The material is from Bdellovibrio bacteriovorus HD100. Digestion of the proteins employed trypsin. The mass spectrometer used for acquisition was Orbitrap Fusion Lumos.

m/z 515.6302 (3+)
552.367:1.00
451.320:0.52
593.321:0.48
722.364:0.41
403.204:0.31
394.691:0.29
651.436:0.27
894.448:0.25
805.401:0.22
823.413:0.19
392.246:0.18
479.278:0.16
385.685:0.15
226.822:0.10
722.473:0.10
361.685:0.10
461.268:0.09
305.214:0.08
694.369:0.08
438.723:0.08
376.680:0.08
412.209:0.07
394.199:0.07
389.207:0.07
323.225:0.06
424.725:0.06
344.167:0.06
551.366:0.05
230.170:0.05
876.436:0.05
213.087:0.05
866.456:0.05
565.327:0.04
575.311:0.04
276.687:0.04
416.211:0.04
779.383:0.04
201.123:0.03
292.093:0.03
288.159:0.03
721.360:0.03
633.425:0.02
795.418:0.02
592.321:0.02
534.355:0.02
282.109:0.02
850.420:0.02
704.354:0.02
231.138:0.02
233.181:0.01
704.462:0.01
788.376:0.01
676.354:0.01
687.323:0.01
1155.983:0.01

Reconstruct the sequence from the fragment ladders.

With m/z 515.6302 and charge 3+, the precursor has a neutral mass of 1543.869 Da.

y ladder, read from the C-terminal end, beginning with water plus a proton (19.018):
y1 451.320: +432.302 = K(+304.21)
y2 552.367: +101.047 = T
y3 651.436: +99.069 = V
y4 722.473: +71.037 = A
Subtract the last y ion from the whole peptide (MH+): 822.40 = residues left unassigned

Beginning at a proton (1.007), read the b ions from the N-terminus:
b1 392.246: +391.239 = S with the terminal +304.21
b2 479.278: +87.032 = S
b3 593.321: +114.043 = N
b4 722.364: +129.043 = E
b5 823.413: +101.049 = T
b6 894.448: +71.035 = A
Interval from the last b ion to the full peptide (MH+ less H2O): 632.42 = residues left unassigned

The peptide assignment is (tmtpro)-SSNETAVTK(tmtpro), for which the calculated mass is 1543.870 Da.

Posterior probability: 99%
Peak identities: 201.123 is VT internal | 276.687 is y2++ | 305.214 is tag ion | 392.246 is b1 | 451.320 is y1 | 461.268 is b2-H2O | 479.278 is b2 | 534.355 is y2-H2O | 552.367 is y2 | 565.327 is a3 | 575.311 is b3-H2O | 593.321 is b3 | 633.425 is y3-H2O | 651.436 is y3 | 694.369 is a4 | 704.354 is b4-H2O | 704.462 is y4-H2O | 722.364 is b4 | 722.473 is y4 | 795.418 is a5 | 805.401 is b5-H2O | 823.413 is b5 | 866.456 is a6 | 876.436 is b6-H2O | 894.448 is b6